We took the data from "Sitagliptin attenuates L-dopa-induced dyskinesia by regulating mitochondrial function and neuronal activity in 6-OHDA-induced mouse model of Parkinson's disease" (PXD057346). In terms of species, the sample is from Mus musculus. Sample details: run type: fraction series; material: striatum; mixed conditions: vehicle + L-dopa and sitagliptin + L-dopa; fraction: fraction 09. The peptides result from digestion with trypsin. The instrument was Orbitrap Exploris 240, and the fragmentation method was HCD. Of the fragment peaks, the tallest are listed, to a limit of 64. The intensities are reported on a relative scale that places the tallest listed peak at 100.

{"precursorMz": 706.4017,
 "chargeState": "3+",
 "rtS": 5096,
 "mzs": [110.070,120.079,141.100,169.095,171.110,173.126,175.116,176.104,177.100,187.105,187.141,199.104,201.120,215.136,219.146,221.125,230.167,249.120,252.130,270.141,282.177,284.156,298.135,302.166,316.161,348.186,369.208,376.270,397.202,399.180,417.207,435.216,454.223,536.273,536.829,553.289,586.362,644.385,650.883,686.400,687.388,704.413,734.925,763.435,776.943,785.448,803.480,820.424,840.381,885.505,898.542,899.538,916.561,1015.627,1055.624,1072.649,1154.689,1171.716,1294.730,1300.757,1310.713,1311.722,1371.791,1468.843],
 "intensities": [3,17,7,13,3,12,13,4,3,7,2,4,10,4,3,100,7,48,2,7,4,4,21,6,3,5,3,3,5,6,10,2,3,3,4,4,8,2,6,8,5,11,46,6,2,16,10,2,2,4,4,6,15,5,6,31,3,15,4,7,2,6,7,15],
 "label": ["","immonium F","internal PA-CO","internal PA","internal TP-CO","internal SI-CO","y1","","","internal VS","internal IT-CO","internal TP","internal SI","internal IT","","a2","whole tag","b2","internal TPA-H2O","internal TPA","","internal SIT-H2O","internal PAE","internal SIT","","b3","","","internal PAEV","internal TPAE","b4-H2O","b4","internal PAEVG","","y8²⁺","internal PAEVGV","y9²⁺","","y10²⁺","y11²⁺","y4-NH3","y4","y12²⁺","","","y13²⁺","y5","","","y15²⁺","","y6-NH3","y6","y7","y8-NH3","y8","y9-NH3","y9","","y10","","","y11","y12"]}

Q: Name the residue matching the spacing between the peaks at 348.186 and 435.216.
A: For a gap of 87.030, the match is serine (S), with residue mass 87.032.

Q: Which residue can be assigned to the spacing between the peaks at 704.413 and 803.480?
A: Subtraction gives 99.067, which matches the residue mass of valine (V) (99.068).

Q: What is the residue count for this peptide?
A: 18 residues in total.

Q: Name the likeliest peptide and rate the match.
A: TFVSITPAEVGVLVGK[+229.1629]DR (99%)

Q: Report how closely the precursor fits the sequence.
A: The computed m/z is 706.4104; the error is therefore -12.4 ppm.

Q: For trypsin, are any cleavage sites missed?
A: The number of missed sites is 1: after K16.

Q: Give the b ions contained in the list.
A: b2, b3 and b4.